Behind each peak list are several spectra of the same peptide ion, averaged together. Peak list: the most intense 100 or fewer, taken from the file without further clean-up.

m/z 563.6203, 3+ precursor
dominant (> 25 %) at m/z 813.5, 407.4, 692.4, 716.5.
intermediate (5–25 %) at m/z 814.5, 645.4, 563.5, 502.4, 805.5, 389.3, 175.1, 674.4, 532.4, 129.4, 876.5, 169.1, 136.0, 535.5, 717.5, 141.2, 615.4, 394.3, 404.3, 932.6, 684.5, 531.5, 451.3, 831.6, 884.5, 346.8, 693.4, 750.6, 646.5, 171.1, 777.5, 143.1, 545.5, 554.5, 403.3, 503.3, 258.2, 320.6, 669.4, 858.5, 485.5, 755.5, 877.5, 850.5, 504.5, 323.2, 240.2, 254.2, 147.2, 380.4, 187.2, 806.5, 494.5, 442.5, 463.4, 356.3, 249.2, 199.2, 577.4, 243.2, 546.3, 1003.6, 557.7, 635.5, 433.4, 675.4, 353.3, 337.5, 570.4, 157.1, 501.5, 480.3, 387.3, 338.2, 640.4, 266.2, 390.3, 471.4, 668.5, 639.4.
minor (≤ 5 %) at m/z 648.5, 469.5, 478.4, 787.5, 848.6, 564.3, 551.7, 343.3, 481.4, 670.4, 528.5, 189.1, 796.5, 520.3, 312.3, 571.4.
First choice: AGHGAGPSGLAPALQNDR (confidence 99%)
Modifications: none
Elemental formula: C70H113N25O24
Calculated mass: 1687.8390 Da
Matched intensity: 49%
Bonds covered: 13 of 17
Fragment annotation: 175.1 [y1] | 266.2 [b3] | 323.2 [b4] | 346.8 [b9²⁺] | 387.3 [y3-NH3] | 394.3 [b5 or b10-H2O²⁺] | 403.3 [b10²⁺] | 404.3 [y3] | 407.4 [y7²⁺] | 451.3 [b6] | 532.4 [y4] | 635.5 [b8] | 645.4 [y5] | 646.5 [y5 iso1] | 648.5 [y13²⁺] | 674.4 [b9-H2O] | 675.4 [b9-H2O iso1] | 692.4 [b9] | 693.4 [b9 iso1] | 716.5 [y6] | 717.5 [y6 iso1] | 787.5 [b10-H2O] | 805.5 [b10] | 806.5 [b10 iso1] | 813.5 [y7] | 814.5 [y7 iso1] | 858.5 [b11-H2O] | 876.5 [b11] | 877.5 [b11 iso1] | 884.5 [y8]

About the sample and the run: Organism(s): Zea mays. Fragmentation mode: HCD. Low-resolution MS/MS; allow 0.5 m/z on fragment masses.